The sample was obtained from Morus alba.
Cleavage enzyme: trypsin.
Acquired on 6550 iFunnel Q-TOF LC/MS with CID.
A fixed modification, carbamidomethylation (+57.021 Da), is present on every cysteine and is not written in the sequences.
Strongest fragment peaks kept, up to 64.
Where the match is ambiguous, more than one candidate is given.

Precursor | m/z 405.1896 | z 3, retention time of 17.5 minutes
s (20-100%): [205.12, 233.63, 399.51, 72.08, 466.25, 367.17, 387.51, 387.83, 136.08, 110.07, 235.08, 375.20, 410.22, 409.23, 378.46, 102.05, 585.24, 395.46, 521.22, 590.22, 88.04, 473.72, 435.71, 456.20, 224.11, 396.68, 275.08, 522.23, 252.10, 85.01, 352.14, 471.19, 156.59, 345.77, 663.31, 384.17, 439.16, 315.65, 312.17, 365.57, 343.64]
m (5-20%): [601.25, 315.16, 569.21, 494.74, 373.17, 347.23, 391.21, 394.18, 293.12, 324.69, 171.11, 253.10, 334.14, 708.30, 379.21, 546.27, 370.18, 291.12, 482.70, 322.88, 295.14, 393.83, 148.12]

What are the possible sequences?
NHGFEYGPHR
Est. probability: 98%

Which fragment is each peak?
mz,ion
205.12,y3++
233.63,y4++
399.51,p-NH3+++
466.25,y4
367.17,y9+++
136.08,imm(Y)
110.07,imm(H)
235.08,b2-NH3
409.23,y3
102.05,imm(E)
585.24,b5
456.20,b4
224.11,a2
252.10,b2
156.59,y2++
312.17,y2
315.16,y5++
293.12,b5++
291.12,b3-H2O